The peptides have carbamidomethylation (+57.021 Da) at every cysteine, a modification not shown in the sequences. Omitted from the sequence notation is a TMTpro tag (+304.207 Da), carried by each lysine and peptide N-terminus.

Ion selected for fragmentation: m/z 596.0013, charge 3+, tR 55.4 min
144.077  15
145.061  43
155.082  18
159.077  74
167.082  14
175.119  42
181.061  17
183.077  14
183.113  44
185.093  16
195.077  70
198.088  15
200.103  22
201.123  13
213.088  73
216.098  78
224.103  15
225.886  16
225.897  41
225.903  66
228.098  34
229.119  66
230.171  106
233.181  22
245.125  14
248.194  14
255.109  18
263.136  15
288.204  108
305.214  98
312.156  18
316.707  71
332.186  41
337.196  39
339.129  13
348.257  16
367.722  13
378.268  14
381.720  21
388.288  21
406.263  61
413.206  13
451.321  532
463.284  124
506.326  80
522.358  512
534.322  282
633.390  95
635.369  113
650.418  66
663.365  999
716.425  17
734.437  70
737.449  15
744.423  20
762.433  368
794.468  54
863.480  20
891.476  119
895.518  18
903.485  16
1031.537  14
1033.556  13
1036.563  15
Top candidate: TGAEVETGSQAK (confident)
Mods: only the fixed ones
Chemical formula: C63[13C]14H130N16[15N]4O27
Theoretical neutral mass: 1784.9765 Da
Intensity explained: 78%
Cleavages seen: 11 of 11
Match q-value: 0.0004
Organism: Rattus norvegicus
Neutral mass: 1784.982 Da
Stretches of unproven order: none
Fragment assignments: internal-GS = 145.061, internal-TG = 159.077, internal-SQ-H2O = 198.088, internal-QA = 200.103, internal-EV-CO = 201.123, internal-SQ = 216.098, internal-EV = 229.119, tag ion = 305.214, a1 = 378.268, b1 = 406.263, y1 = 451.321, b2 = 463.284, a3 = 506.326, y2 = 522.358, b3 = 534.322, y3-NH3 = 633.390, a4 = 635.369, y3 = 650.418, b4 = 663.365, a5 = 734.437, y4 = 737.449, b5-H2O = 744.423, b5 = 762.433, y5 = 794.468, a6 = 863.480, b6 = 891.476, y6 = 895.518, b8-H2O = 1031.537

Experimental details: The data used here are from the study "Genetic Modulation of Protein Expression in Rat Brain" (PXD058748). Sample source (organism): Rattus norvegicus. Digest: trypsin. These are HCD spectra acquired on Orbitrap Fusion.